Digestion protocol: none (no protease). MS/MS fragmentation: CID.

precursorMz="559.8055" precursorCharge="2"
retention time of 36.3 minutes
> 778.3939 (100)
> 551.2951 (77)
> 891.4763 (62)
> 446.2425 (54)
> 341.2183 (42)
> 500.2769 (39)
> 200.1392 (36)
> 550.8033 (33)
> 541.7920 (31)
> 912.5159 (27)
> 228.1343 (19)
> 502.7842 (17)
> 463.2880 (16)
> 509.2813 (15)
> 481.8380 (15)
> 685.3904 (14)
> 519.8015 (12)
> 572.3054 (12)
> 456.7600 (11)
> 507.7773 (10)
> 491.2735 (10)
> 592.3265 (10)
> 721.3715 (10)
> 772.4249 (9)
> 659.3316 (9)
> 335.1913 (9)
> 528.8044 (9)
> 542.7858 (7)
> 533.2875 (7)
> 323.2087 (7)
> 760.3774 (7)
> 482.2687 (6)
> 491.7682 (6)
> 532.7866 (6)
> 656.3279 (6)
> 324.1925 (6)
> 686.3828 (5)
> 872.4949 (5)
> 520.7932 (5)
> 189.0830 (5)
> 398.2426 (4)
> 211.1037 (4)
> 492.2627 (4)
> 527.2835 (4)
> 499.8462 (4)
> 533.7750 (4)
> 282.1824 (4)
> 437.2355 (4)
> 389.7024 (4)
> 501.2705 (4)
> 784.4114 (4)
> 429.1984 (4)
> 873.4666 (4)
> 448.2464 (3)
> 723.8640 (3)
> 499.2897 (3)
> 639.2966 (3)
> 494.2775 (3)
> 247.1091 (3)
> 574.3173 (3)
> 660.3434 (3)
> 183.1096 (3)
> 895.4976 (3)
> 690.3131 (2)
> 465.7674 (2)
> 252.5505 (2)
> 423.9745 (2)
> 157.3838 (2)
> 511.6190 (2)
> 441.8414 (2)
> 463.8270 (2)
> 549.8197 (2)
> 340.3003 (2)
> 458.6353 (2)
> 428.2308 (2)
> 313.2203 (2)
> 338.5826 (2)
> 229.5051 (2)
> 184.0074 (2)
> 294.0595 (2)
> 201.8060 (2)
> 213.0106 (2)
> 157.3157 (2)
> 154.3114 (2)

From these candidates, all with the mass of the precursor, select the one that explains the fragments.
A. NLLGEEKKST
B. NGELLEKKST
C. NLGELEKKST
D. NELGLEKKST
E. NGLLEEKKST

A, that is, NLLGEEKKST. Totals of matched b and y ions: 18 for A, 10 for B, 13 for C, 10 for D and 12 for E.

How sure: firm, 99%
Peaks accounted for: 778.3939 y7, 551.2951 parent-NH3++, 891.4763 y8, 446.2425 y8++, 341.2183 b3, 500.2769 b9++, 200.1392 a2, 550.8033 parent-H2O++, 912.5159 b8, 228.1343 b2, 502.7842 y9++, 463.2880 y4, 456.7600 b8++, 491.2735 b9-H2O++, 592.3265 y5, 721.3715 y6, 335.1913 y3, 323.2087 b3-H2O, 760.3774 y7-H2O, 491.7682 b9-NH3++, 656.3279 b6, 324.1925 b3-NH3, 398.2426 b4, 527.2835 b5, 437.2355 y8-H2O++, 389.7024 y7++, 784.4114 b7, 429.1984 internal LGEE, 873.4666 y8-H2O, 448.2464 b8-NH3++, 499.2897 a5, 639.2966 b6-NH3, 494.2775 y9-NH3++, 574.3173 y5-H2O, 895.4976 b8-NH3, 313.2203 a3